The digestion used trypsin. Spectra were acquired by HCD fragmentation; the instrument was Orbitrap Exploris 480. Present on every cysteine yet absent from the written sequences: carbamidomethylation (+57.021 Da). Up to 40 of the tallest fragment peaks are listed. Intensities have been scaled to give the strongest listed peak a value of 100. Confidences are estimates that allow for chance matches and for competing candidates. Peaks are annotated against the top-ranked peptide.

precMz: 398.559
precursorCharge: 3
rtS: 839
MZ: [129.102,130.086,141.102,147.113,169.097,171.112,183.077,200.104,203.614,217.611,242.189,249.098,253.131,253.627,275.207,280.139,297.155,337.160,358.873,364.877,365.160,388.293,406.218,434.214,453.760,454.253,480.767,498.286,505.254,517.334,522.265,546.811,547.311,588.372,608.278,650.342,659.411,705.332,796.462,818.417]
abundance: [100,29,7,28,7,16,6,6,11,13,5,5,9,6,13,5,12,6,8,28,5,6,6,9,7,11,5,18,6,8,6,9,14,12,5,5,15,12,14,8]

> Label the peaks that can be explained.
147.113 y1 | 275.207 y2 | 388.293 y3 | 517.334 y4 | 588.372 y5 | 659.411 y6 | 796.462 y7 | 498.286 y9^2 | 546.811 y10^2 | 364.877 y10^3 | 129.102 y1-H2O | 130.086 y1-NH3 | 453.760 y8-H2O^2 | 454.253 y8-NH3^2 | 171.112 a2 | 280.139 internal HAA | 297.155 internal PAQ | 337.160 internal AQH | 434.214 internal PAQH | 505.254 internal PAQHA

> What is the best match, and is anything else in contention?
* TPAQHAAEIKK [almost certain]